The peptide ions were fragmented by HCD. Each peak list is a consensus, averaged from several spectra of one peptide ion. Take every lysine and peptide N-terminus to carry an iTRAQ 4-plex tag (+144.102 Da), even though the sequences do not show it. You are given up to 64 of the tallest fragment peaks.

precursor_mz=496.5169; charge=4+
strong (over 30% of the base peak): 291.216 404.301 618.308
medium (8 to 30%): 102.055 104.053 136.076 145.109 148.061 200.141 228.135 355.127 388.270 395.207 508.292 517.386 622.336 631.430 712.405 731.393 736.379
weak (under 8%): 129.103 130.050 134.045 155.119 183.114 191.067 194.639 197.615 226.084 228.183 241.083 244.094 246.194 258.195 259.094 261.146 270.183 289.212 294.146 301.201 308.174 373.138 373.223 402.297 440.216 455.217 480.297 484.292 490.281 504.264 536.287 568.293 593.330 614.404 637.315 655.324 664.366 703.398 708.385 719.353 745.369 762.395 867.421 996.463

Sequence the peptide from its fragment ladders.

The precursor's neutral mass is 1982.038 Da, given m/z 496.5169 and charge 4+.

With water plus a proton (19.018) as the starting point, the y ladder from the C-terminus reads:
y1 291.216: +272.198 = K(+144.10)
y2 404.301: +113.085 = L/I
y3 517.386: +113.085 = L/I
y4 631.430: +114.044 = N
Step from the last y ion to MH+: 1351.62 = residues left unassigned

b series from the N-terminal end, starting value H+ (1.007):
b1 308.174: +307.167 = Y with the terminal +144.10
b2 395.207: +87.033 = S
b3 508.292: +113.085 = L/I
b4 622.336: +114.044 = N
b5 736.379: +114.043 = N
b6 867.421: +131.042 = M
b7 996.463: +129.042 = E

The complement of y 631.430 lies 356.16 from b 996.463: residues left unassigned

Result: YSLNNME<gap 356.16>NLLK, incomplete where a mass is shown. Read L as L or I.

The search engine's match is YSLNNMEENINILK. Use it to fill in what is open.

356.16 Da is ENI, whose residues add up to 356.170.
Its calculated mass is 1982.039 Da, and the precursor gives 1982.038.

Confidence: 0.99
Peak annotations: imm. E = 102.055, imm. M = 104.053, imm. Y = 136.076, tag ion = 145.109, int(LN-CO) = 200.141, int(EN-H2O) = 226.084, int(LN) = 228.135, int(EE-H2O) = 241.083, int(EN) = 244.094, int(EE) = 259.094, y(1) = 291.216, b(1) = 308.174, int(EEN-H2O) = 355.127, int(EEN) = 373.138, b(2) = 395.207, y(2) = 404.301, a(3) = 480.297, b(3)-H2O = 490.281, b(3) = 508.292, y(3) = 517.386, y(4)-NH3 = 614.404, b(4) = 622.336, y(4) = 631.430, a(5) = 708.385, b(5)-NH3 = 719.353, b(5) = 736.379, b(6) = 867.421, b(7) = 996.463